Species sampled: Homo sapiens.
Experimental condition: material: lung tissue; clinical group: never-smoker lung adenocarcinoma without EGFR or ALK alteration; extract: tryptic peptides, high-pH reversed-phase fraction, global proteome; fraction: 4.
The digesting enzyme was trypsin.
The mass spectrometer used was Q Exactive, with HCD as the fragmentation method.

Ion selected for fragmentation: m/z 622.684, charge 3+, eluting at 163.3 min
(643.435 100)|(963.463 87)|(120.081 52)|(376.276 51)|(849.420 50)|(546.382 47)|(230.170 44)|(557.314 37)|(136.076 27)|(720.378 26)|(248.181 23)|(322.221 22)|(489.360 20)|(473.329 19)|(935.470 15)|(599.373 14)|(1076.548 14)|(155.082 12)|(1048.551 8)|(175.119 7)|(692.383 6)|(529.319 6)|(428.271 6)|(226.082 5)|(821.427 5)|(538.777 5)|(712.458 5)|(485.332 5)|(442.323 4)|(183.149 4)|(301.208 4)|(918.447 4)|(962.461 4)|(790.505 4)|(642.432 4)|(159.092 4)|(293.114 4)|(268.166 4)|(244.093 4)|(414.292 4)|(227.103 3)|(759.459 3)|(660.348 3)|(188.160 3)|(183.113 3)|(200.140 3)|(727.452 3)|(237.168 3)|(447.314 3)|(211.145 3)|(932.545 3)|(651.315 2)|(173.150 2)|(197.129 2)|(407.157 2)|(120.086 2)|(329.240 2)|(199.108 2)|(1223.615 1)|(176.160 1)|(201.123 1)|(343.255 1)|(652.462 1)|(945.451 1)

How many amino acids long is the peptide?
The peptide has 12 residues.

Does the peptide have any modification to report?
Yes. Modification list: a TMT 6/10/11-plex tag on the N-terminus and a TMT 6/10/11-plex tag on K12.

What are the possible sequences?
[TMT6plex]-PTEYENLFPGLK[TMT6plex] 0.99

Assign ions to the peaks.
F immonium at 120.08, Y immonium at 136.08, internal PG at 155.08, internal EN-H2O at 226.08, intact tag at 230.17, internal EN at 244.09, internal PGL at 268.17, internal EY at 293.11, y4²⁺ at 322.22, y1 at 376.28, internal YEN at 407.16, b2 at 428.27, y2 at 489.36, a3 at 529.32, y3 at 546.38, b3 at 557.31, y4 at 643.44, a4 at 692.38, b4 at 720.38, y5 at 790.51, a5 at 821.43, b5 at 849.42, a6 at 935.47, b6-H2O at 945.45, b6 at 963.46, a7 at 1048.55, b7 at 1076.55, b8 at 1223.62

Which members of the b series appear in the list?
b2, b3, b4, b5, b6, b7 and b8.

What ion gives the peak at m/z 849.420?
Identity of m/z 849.420: b5 - the first 5 residues (PTEYE), charge 1+.

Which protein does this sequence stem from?
Coatomer subunit beta' (COPB2, P35606), residues 791 to 802.

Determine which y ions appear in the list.
y1, y2, y3, y4 and y5.